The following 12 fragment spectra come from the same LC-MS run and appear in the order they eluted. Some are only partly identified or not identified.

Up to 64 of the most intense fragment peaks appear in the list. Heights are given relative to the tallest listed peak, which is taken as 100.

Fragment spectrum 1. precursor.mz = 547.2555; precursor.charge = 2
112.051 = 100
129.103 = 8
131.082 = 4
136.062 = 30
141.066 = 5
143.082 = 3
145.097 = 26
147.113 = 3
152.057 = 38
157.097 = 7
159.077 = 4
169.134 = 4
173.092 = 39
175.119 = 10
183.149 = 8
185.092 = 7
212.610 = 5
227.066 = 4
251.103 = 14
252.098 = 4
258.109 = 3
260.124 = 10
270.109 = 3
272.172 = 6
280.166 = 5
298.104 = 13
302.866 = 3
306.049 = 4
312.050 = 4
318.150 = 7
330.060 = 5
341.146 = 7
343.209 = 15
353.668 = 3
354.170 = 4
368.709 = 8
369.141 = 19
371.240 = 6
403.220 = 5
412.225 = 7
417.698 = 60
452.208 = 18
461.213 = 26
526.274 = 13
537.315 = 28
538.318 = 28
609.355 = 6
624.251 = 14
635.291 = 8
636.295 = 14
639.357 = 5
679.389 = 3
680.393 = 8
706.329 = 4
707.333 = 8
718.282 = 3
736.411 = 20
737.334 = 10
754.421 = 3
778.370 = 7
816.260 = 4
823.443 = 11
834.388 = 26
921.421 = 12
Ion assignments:
* 175.119 = y1+ +R
* 343.209 = y3+ +PA
* 624.251 = y5+ +NS[+79.9663]
* 737.334 = y6+ +I
* 834.388 = y7+ +P
* 417.698 = y7++
* 921.421 = y8+ +S
* 461.213 = y8++
* 173.092 = b2+ +TA
* 260.124 = b3+ +S
* 526.274 = y5-H3PO4+
* 639.357 = y6-H3PO4+
* 736.411 = y7-H3PO4+
* 368.709 = y7-H3PO4++
* 823.443 = y8-H3PO4+
* 452.208 = y8-H2O++
* 145.097 = a2+
* 131.082 = internal-AS-CO
* 141.066 = internal-AS-H2O
* 157.097 = internal-SP-CO
* 159.077 = internal-AS
* 185.092 = internal-SP
Assignment: TASPINS[+79.9663]PAR
Match probability: 99%

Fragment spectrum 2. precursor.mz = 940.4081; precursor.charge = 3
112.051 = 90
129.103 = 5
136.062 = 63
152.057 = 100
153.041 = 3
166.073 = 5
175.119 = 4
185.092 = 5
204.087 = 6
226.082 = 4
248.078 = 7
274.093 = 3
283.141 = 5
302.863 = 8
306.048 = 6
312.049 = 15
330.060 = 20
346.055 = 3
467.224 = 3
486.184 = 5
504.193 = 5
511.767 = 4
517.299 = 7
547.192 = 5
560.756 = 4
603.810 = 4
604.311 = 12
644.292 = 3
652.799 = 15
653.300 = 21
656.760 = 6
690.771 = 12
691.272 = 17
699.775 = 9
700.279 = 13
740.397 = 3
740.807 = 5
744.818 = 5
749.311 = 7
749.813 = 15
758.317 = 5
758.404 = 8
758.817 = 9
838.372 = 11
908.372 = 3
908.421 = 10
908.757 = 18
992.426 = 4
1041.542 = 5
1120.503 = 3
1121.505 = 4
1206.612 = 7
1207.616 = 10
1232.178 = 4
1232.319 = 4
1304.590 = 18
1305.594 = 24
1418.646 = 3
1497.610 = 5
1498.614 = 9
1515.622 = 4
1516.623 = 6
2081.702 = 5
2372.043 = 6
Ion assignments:
* 517.299 = y5+
* 838.372 = y8+ +PGS[+79.9663]
* 1120.503 = y11+ +PGQ
* 560.756 = y11++
* 1304.590 = y13+ +PS
* 652.799 = y13++
* 1515.622 = b16+
* 758.317 = b16++
* 129.103 = y1-H2O+
* 740.397 = y8-H3PO4+
* 511.767 = y11-H3PO4++
* 1206.612 = y13-H3PO4+
* 603.810 = y13-H3PO4++
* 644.292 = b7-H3PO4+
* 699.775 = b15-H2O++
* 1497.610 = b16-H2O+
* 749.311 = b16-H2O++
* 653.300 = y13++ M+1
* 700.279 = b15-H2O++ M+1
* 1121.505 = y11+ M+1
* 1207.616 = y13-H3PO4+ M+1
* 1305.594 = y13+ M+1
* 1516.623 = b16+ M+1
Assignment: GSHVHS[+79.9663]GPTSAGSSSVPSPGQPGS[+79.9663]PSVSK
Match probability: 15%
Could also be: GS[+79.9663]HVHSGPTSAGSSSVPSPGQPGS[+79.9663]PSVSK 10%; GSHVHSGPTSAGSS[+79.9663]SVPSPGQPGS[+79.9663]PSVSK 10%; GSHVHSGPTS[+79.9663]AGSSSVPSPGQPGS[+79.9663]PSVSK 10%
These differ only in where the modification sits.

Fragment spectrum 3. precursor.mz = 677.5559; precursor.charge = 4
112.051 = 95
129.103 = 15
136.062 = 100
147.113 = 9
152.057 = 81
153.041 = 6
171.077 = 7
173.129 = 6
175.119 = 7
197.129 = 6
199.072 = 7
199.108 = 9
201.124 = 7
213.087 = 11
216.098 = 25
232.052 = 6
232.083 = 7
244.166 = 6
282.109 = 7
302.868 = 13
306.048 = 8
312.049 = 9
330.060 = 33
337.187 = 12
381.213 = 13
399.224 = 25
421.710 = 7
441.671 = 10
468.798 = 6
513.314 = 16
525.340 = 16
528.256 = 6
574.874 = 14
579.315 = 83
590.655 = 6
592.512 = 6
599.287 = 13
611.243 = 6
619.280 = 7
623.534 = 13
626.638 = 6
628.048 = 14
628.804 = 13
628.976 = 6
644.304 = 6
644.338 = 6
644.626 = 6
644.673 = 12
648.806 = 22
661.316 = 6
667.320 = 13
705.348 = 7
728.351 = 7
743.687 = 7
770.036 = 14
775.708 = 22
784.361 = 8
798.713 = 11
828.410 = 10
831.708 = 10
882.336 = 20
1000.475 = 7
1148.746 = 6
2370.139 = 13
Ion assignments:
* 175.119 = y1+ +R
* 513.314 = y4+ +PLQ
* 728.351 = y13++
* 828.410 = y15++ +SL
* 628.976 = y17+++ +TQ
* 1000.475 = y18++ +D
* 667.320 = y18+++
* 775.708 = y21+++ +PDL
* 216.098 = b2+ +TN
* 199.072 = b2-NH3+
Assignment: TNS[+79.9663]PDLDTQSLSHSSGTDRDPLQR
Match probability: 90%

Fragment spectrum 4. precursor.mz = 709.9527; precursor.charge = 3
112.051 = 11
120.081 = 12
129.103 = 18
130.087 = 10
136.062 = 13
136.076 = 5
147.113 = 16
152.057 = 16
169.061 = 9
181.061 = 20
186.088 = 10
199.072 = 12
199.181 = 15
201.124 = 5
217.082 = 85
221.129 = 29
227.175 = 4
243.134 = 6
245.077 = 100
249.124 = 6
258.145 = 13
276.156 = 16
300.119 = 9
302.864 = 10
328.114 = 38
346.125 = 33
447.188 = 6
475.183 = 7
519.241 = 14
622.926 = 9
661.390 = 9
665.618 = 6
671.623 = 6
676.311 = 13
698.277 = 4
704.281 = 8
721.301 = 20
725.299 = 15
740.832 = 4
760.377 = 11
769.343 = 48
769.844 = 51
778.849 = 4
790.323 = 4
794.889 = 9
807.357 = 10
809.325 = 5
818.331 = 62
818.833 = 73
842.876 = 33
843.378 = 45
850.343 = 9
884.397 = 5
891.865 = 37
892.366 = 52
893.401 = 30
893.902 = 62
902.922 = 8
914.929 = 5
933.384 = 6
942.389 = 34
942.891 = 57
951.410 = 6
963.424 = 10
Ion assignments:
* 147.113 = y1+ +K
* 276.156 = y2+ +E
* 519.241 = y4+ +NE
* 721.301 = y6+ +SD
* 850.343 = y7+ +E
* 963.424 = y8+ +L
* 725.299 = y11++ +YRS[+79.9663]
* 818.331 = y13++ +GE
* 891.865 = y14++ +F
* 942.389 = y15++ +T
* 245.077 = b2+ +DE
* 346.125 = b3+ +T
* 704.281 = b11++
* 129.103 = y1-H2O+
* 130.087 = y1-NH3+
* 258.145 = y2-H2O+
* 676.311 = y11-H3PO4++
* 740.832 = y12-H3PO4++
* 769.343 = y13-H3PO4++
* 809.325 = y13-H2O++
* 842.876 = y14-H3PO4++
* 893.401 = y15-H3PO4++
* 933.384 = y15-H2O++
* 328.114 = b3-H2O+
* 475.183 = b4-H2O+
* 217.082 = a2+
* 221.129 = internal-TF-CO
* 243.134 = internal-LE
* 249.124 = internal-TF
* 120.081 = immonium F
* 136.076 = immonium Y
* 769.844 = y13-H3PO4++ M+1
* 818.833 = y13++ M+1
* 843.378 = y14-H3PO4++ M+1
* 892.366 = y14++ M+1
* 893.902 = y15-H3PO4++ M+1
* 942.891 = y15++ M+1
Assignment: DETFGEYRS[+79.9663]LESDNEEK
Match probability: 99%

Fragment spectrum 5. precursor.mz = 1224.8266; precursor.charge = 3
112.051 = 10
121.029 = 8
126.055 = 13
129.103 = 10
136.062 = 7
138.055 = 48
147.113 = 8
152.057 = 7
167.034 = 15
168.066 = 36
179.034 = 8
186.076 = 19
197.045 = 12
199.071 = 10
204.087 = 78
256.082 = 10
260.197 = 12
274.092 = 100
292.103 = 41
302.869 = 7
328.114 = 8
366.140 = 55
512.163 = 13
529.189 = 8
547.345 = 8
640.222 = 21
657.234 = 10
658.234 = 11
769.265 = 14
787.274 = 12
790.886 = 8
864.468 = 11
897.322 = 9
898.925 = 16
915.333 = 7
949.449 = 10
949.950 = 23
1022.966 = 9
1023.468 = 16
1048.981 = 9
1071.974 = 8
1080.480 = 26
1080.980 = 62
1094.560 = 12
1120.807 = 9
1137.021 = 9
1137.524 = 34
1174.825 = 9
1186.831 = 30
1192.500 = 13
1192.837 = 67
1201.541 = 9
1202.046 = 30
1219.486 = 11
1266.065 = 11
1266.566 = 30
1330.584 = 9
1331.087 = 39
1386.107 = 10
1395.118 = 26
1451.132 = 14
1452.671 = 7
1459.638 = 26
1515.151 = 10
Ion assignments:
* 147.113 = y1+ +K
* 260.197 = y2+ +L
* 547.345 = y5+ +TSV
* 864.468 = y8+ +STE
* 1094.560 = y10+ +TE
* 1452.671 = y13+ +NDE
* 790.886 = y14++ +K
* 898.925 = y16++ +SE
* 949.449 = y17++ +T
* 1022.966 = y18++ +M[+15.9949]
* 1080.480 = y19++ +D
* 1137.021 = y20++ +I
* 1201.541 = y21++ +E
* 1266.065 = y22++ +E
* 1330.584 = y23++ +E
* 129.103 = y1-H2O+
* 1071.974 = y19-NH3++
* 1386.107 = y24-NH3++
* 199.071 = b2-H2O+
* 328.114 = b3-H2O+
* 658.234 = b6-H3PO4+
* 787.274 = b7-H3PO4+
* 915.333 = b8-H3PO4+
* 949.950 = y17++ M+1
* 1023.468 = y18++ M+1
* 1080.980 = y19++ M+1
* 1266.566 = y22++ M+1
Assignment: ESES[+79.9663]DQEQEEEIDM[+15.9949]TSEKNDETESTETSVLK
Match probability: 60%
Could also be: ES[+79.9663]ESDQEQEEEIDM[+15.9949]TSEKNDETESTETSVLK 40%
These differ only in where the modification sits.

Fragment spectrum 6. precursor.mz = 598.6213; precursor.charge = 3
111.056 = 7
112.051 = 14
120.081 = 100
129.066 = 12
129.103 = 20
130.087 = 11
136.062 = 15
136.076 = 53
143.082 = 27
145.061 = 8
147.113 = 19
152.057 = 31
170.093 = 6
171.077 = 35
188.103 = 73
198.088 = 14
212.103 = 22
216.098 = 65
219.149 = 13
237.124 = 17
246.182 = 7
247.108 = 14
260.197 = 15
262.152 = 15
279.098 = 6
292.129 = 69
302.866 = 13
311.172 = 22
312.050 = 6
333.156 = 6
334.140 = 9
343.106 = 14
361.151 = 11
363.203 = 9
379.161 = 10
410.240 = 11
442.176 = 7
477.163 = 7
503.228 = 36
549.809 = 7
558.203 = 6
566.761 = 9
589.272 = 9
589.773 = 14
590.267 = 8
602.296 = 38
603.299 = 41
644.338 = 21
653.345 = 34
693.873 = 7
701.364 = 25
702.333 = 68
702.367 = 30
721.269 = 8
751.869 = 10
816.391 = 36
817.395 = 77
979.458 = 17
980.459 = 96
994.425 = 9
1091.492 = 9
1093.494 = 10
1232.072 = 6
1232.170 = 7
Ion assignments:
* 147.113 = y1+ +K
* 246.182 = y2+ +V
* 994.425 = y8+
* 1093.494 = y9+ +V
* 702.333 = y12++ +PNV
* 751.869 = y13++ +V
* 145.061 = b2+ +SG
* 292.129 = b3+ +F
* 602.296 = b6+ +VPN
* 701.364 = b7+ +V
* 129.103 = y1-H2O+
* 130.087 = y1-NH3+
* 653.345 = y12-H3PO4++
* 816.391 = y14-H2O++
* 311.172 = internal-VPN
* 410.240 = internal-VPNV
* 120.081 = immonium F
Assignment: SGFVPNVVHSS[+79.9663]EEVVK
Match probability: 55%
Could also be: SGFVPNVVHS[+79.9663]SEEVVK 45%
These differ only in where the modification sits.

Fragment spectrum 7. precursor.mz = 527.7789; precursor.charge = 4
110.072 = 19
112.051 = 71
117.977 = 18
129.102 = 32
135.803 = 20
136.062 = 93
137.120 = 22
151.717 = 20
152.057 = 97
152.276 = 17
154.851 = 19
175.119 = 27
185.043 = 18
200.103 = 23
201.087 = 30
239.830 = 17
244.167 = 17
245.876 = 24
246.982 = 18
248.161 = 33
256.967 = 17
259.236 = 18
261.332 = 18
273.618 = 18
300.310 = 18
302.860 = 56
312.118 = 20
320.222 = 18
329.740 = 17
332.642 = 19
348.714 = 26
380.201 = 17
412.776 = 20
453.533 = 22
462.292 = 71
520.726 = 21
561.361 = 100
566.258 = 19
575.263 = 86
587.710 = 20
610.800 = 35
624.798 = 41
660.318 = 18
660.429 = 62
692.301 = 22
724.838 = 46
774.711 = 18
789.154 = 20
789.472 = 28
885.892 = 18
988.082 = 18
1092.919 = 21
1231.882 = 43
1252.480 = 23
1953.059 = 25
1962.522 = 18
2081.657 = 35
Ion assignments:
* 248.161 = y2+ +TK
* 462.292 = y4+ +TI
* 561.361 = y5+ +V
* 660.429 = y6+ +V
* 789.472 = y7+ +E
* 692.301 = b6+
* 575.263 = b10++
* 624.798 = b11++ +V
* 660.318 = b12++ +A
* 724.838 = b13++ +E
* 129.102 = y1-H2O+
* 566.258 = b10-H2O++
Assignment: KAES[+79.9663]PVKEEAVAEVVTITK
Match probability: 90%

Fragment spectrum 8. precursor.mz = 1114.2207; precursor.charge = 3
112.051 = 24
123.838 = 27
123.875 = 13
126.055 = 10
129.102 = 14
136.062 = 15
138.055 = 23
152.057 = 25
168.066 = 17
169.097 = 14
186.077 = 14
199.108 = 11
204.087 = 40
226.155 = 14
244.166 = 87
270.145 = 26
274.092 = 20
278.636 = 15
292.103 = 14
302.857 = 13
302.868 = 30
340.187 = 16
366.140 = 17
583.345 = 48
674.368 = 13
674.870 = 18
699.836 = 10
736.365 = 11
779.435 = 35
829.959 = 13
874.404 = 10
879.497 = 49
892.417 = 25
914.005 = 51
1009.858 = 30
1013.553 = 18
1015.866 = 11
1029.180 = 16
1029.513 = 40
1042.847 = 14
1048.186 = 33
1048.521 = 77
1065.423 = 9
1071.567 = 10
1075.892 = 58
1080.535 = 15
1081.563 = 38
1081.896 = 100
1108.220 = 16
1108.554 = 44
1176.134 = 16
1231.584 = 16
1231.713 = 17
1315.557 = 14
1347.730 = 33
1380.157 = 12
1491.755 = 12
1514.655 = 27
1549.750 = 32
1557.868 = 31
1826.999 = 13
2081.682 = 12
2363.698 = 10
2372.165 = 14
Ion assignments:
* 244.166 = y2+ +PK
* 583.345 = y5+ +PLE
* 879.497 = y8+ +PAQ
* 1347.730 = y12+
* 674.368 = y12++
* 1557.868 = y14+ +PL
* 779.435 = y14++
* 829.959 = y15++ +T
* 1826.999 = y17+ +PA
* 914.005 = y17++
* 1013.553 = y19++ +AQ
* 1176.134 = y22++ +PID
* 1029.180 = y29+++
* 1048.186 = y30+++ +G
* 1080.535 = y31+++ +P
* 199.108 = b2+ +TP
* 736.365 = b8+
* 1315.557 = b13+
* 1514.655 = b15+ +AQ
* 1231.584 = b24++
* 129.102 = y1-H2O+
* 226.155 = y2-H2O+
* 892.417 = b10-H3PO4+
* 1081.563 = prec-H3PO4+++
* 1108.220 = prec-H2O+++
* 1108.554 = prec-NH3+++
* 270.145 = internal-PAT
* 340.187 = internal-PLE
* 674.870 = y12++ M+1
* 1029.513 = y29+++ M+1
* 1048.521 = y30+++ M+1
* 1081.896 = prec-H3PO4+++ M+1
Assignment: TPGPPSAQSS[+79.9663]PIDAQPATPLPQKDPAQPLEPK
Match probability: 65%
Could also be: TPGPPSAQS[+79.9663]SPIDAQPATPLPQKDPAQPLEPK 20%
These differ only in where the modification sits.

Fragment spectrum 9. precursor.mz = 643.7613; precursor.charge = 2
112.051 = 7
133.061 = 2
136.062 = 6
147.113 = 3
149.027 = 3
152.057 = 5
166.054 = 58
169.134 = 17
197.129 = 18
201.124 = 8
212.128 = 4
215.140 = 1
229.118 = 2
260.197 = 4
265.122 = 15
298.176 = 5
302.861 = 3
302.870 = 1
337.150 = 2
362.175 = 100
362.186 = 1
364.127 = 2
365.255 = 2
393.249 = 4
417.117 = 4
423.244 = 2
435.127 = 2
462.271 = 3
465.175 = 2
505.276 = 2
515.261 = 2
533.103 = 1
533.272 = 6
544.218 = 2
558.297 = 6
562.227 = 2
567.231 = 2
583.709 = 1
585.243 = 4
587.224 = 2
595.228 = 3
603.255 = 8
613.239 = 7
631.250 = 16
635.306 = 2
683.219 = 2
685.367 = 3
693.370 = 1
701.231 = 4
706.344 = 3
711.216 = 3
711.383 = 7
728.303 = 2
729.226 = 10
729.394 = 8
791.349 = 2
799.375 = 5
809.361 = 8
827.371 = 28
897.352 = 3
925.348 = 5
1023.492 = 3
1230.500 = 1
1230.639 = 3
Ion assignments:
* 166.054 = y1+ +M[+15.9949]
* 265.122 = y2+ +V
* 362.175 = y3+ +P
* 558.297 = y5+ +PV
* 533.103 = b4+
* 729.226 = b6+ +PV
* 925.348 = b8+ +PV
* 201.124 = y2-CH4SO+
* 298.176 = y3-CH4SO+
* 435.127 = b4-H3PO4+
* 631.250 = b6-H3PO4+
* 711.216 = b6-H2O+
* 728.303 = b7-H3PO4+
* 827.371 = b8-H3PO4+
* 1023.492 = b10-H3PO4+
* 701.231 = a6+
* 897.352 = a8+
* 169.134 = internal-PV-CO
* 197.129 = internal-PV
* 364.127 = internal-S[+79.9663]PV
* 393.249 = internal-PVPV
* 465.175 = internal-TS[+79.9663]PV
* 562.227 = internal-PTS[+79.9663]PV
Assignment: S[+79.9663]PTS[+79.9663]PVPVPVM[+15.9949]
Match probability: 75%
Could also be: SPT[+79.9663]S[+79.9663]PVPVPVM[+15.9949] 15%; S[+79.9663]PT[+79.9663]SPVPVPVM[+15.9949] 10%
These differ only in where the modification sits.

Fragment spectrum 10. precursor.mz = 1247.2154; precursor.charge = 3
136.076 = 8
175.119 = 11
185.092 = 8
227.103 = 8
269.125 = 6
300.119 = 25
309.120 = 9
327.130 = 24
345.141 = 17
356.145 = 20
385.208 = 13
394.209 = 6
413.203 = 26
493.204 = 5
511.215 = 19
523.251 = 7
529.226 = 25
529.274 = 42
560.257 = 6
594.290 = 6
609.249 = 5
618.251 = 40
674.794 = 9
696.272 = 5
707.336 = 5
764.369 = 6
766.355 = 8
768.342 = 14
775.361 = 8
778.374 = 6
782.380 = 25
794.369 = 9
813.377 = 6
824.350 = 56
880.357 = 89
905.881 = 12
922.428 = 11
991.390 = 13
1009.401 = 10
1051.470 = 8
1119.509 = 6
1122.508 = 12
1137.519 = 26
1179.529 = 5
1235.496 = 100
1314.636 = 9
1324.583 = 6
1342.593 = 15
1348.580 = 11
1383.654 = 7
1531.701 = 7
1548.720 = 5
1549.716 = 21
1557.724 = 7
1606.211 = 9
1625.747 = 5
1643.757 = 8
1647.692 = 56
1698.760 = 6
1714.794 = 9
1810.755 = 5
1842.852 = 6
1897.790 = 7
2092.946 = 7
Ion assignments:
* 175.119 = y1+ +R
* 529.274 = y4+ +PQE
* 696.272 = y5+ +S[+79.9663]
* 880.357 = y7+ +PS
* 1009.401 = y8+ +E
* 1235.496 = y10+ +PE
* 618.251 = y10++
* 1348.580 = y11+ +L
* 674.794 = y11++
* 1647.692 = y14+ +PSD
* 824.350 = y14++
* 1810.755 = y15+ +Y
* 905.881 = y15++
* 1897.790 = y16+ +S
* 1606.211 = y29++
* 345.141 = b3+ +ESQ
* 529.226 = b5+ +PS
* 794.369 = b8+ +PPA
* 922.428 = b9+ +Q
* 1051.470 = b10+ +E
* 1122.508 = b11+ +A
* 1179.529 = b12+ +G
* 1342.593 = b13+ +Y
* 1643.757 = b16+ +STL
* 1714.794 = b17+ +A
* 1842.852 = b18+ +Q
* 2092.946 = b20+ +SY
* 782.380 = y7-H3PO4+
* 991.390 = y8-H2O+
* 1137.519 = y10-H3PO4+
* 1549.716 = y14-H3PO4+
* 775.361 = y14-H3PO4++
* 327.130 = b3-H2O+
* 511.215 = b5-H2O+
* 609.249 = b6-NH3+
* 1324.583 = b13-H2O+
* 1625.747 = b16-H2O+
* 185.092 = internal-PS
* 227.103 = internal-PE
* 300.119 = internal-PSD
* 356.145 = internal-PEE
* 394.209 = internal-PPAQ
* 413.203 = internal-PSDL
* 523.251 = internal-PPAQE
* 594.290 = internal-PPAQEA
* 136.076 = immonium Y
Assignment: ESQPSPPAQEAGYSTLAQSYPSDLPEEPSS[+79.9663]PQER
Match probability: 98%

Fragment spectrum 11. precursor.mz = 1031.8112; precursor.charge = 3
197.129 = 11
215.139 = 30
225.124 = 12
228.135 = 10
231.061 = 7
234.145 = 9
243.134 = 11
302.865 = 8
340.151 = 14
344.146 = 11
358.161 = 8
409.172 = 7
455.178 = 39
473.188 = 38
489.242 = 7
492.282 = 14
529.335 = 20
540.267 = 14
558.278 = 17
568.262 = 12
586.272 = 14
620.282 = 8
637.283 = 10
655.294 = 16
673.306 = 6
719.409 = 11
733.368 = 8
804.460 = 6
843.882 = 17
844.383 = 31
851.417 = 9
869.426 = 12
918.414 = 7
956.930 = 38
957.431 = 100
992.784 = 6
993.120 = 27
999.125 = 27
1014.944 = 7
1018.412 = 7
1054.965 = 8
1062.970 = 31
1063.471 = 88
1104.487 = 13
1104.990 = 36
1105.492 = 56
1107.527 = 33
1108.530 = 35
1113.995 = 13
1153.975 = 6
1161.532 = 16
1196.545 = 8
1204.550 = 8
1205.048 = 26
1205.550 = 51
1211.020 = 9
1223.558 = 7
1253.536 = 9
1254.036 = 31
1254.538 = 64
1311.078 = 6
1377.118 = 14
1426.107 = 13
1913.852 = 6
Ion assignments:
* 234.145 = y2+ +SK
* 529.335 = y5+ +PVV
* 804.460 = y7+ +FQ
* 228.135 = b2+ +VQ
* 719.409 = b7+
Assignment: VQPPSPLPSSM[+15.9949]DSNSS[+79.9663]PEEVQFQPVVSK
Match probability: 30%
Could also be: VQPPSPLPSSM[+15.9949]DSNS[+79.9663]SPEEVQFQPVVSK 10%; VQPPSPLPS[+79.9663]SM[+15.9949]DSNSSPEEVQFQPVVSK 5%
These differ only in where the modification sits.

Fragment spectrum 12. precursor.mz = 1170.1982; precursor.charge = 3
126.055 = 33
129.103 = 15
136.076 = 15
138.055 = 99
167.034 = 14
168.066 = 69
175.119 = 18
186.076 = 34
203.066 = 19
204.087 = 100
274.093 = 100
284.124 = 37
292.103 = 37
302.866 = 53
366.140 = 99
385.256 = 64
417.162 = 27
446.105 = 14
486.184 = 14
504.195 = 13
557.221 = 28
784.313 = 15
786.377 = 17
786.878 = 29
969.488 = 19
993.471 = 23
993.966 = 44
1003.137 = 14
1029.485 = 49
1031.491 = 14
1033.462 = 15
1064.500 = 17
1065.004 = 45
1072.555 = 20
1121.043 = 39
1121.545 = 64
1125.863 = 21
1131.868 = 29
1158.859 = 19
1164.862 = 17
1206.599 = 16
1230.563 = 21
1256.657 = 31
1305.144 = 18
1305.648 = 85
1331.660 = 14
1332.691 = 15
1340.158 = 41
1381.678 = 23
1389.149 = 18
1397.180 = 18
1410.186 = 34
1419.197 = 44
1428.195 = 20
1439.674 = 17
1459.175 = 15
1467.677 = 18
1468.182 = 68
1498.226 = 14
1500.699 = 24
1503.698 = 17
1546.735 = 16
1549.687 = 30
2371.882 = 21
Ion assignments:
* 175.119 = y1+ +R
* 385.256 = y3+ +PL
* 786.377 = y18++
* 993.471 = y22++
* 1064.500 = y24++ +AA
* 1121.043 = y25++ +L
* 1305.144 = y29++
* 1467.677 = y32++ +GTS[+79.9663]
* 203.066 = b2+ +DS
* 417.162 = b4+ +VD
* 504.195 = b5+ +S
* 1459.175 = y32-NH3++
* 284.124 = b3-H2O+
* 486.184 = b5-H2O+
* 557.221 = b6-H2O+
* 786.878 = y18++ M+1
* 993.966 = y22++ M+1
* 1121.545 = y25++ M+1
Assignment: DSVDSAGTS[+79.9663]PTAVLAAGEEVGAGGGPGGGRPGAGT[+79.9663]PLR
Match probability: 80%
Could also be: DSVDSAGT[+79.9663]SPTAVLAAGEEVGAGGGPGGGRPGAGT[+79.9663]PLR 5%
These differ only in where the modification sits.

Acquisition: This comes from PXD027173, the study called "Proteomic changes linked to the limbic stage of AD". Organism of origin: Homo sapiens. Cryostat sections lysed in SDS/DTT, alkylated, ethanol precipitated; lysines chemically acetylated with NAS-d3 for global/acetylome, or Fe(III)-IMAC phosphopeptide enrichment; tryptic digestion; nanoLC C18 on Q Exactive HF-X, top20 or top15 DDA. Protease for the digest: trypsin. Precursor fragmentation: HCD.